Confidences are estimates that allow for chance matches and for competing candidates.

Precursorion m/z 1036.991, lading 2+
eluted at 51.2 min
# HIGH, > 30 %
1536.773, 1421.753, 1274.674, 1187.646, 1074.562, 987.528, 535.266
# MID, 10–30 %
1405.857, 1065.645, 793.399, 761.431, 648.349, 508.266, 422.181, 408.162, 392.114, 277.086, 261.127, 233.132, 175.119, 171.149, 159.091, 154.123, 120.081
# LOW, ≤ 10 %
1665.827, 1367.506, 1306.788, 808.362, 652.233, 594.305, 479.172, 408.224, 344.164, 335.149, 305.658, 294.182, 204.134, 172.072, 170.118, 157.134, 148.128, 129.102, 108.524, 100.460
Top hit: M[+15.9949]LM[+15.9949]EDFSLSPEIILSC[+57.0215]R [99%]
Share of listed intensity explained: 71%
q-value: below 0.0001
Measured neutral mass: 2071.967 Da
Fragment annotation: 120.081: immonium F, 175.119: y1, 233.132: a2, 261.127: b2, 277.086: int(M[+15.9949]E), 335.149: y2, 344.164: b3-64, 392.114: int(M[+15.9949]ED), 408.162: b3, 422.181: y3, 535.266: y4, 648.349: y5, 652.233: b5, 761.431: y6, 987.528: y8, 1074.562: y9, 1187.646: y10, 1274.674: y11, 1421.753: y12, 1536.773: y13, 1665.827: y14

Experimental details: The sample under study is from Mus musculus. The sample: strain: NIH3T3; material: cell lysate; extract: biotinylated 20(S)-hydroxycholesterol probe pulldown. Proteolytic enzyme: trypsin. Method used for fragmentation: HCD.